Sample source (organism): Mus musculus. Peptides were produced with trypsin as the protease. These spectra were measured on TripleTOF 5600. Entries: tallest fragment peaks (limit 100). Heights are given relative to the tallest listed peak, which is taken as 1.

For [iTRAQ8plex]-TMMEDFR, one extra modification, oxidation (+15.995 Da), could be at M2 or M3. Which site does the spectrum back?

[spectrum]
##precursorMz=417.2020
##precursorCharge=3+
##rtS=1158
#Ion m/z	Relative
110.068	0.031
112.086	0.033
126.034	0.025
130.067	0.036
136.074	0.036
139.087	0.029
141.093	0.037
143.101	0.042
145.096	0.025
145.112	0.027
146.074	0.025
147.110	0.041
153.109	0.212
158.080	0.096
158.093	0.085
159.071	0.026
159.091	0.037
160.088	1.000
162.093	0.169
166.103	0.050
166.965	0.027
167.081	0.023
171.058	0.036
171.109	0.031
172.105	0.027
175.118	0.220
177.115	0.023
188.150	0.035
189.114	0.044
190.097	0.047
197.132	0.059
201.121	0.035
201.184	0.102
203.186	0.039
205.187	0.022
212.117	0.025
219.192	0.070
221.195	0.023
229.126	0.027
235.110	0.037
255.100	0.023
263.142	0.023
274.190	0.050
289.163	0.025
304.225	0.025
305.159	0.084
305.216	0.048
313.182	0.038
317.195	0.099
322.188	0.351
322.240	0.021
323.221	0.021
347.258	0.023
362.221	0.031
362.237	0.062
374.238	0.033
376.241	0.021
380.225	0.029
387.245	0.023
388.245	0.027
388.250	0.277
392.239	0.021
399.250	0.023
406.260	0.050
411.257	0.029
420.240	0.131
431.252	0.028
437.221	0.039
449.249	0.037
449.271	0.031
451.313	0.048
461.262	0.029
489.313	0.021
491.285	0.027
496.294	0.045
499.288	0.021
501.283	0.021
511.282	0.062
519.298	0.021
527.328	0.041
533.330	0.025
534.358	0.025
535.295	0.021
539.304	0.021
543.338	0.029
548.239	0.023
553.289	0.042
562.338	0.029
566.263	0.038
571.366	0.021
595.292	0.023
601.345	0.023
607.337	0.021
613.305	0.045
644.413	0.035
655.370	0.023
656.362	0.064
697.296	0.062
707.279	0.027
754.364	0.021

M2 fits b2 at 553.289 and y5 at 697.296; the alternative, M3, fails to. Site: M2. Peptide: [iTRAQ8plex]-TM[Oxidation]MEDFR.

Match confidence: 0.90
Assigned peaks:
- immonium R-NH3, 112.086
- y1-NH3, 158.093
- y1, 175.118
- y2-NH3, 305.159
- y2, 322.188
- b1, 406.260
- y3, 437.221
- y4-H2O, 548.239
- b2, 553.289
- y4, 566.263
- y5, 697.296